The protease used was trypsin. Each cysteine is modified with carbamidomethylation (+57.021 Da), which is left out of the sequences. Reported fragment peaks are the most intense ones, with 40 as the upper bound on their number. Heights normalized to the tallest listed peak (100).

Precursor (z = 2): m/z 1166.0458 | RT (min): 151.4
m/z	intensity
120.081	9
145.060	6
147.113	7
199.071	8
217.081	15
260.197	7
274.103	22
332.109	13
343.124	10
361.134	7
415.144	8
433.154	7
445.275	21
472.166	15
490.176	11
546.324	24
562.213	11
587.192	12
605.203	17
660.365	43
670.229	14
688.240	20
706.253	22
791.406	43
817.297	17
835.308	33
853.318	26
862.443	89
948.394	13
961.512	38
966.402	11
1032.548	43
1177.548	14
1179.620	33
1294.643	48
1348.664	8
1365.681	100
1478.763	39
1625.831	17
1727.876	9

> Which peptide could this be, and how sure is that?
- SGESEDTFIADFAVAMNTGQIK - very strong, 99%

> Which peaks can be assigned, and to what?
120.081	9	imm F
145.060	6	b2
147.113	7	y1
199.071	8	int ES-H2O
217.081	15	int ES
260.197	7	y2
274.103	22	b3
332.109	13	int SED
343.124	10	b4-H2O
361.134	7	b4
415.144	8	?
433.154	7	int SEDT
445.275	21	y4
472.166	15	b5-H2O
490.176	11	b5
546.324	24	y5
562.213	11	?
587.192	12	b6-H2O
605.203	17	b6
660.365	43	y6
670.229	14	?
688.240	20	b7-H2O
706.253	22	b7
791.406	43	y7
817.297	17	?
835.308	33	b8-H2O
853.318	26	b8
862.443	89	y8
948.394	13	b9-H2O
961.512	38	y9
966.402	11	b9
1032.548	43	y10
1177.548	14	?
1179.620	33	y11
1294.643	48	y12
1348.664	8	y13-NH3
1365.681	100	y13
1478.763	39	y14
1625.831	17	y15
1727.876	9	?

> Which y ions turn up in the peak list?
y1, y2, y4, y5, y6, y7, y8, y9, y10, y11, y12, y13, y14 and y15.

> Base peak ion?
The peak at m/z 1365.681 comes from y13, that is, the last 13 residues (ADFAVAMNTGQIK), charge 1+.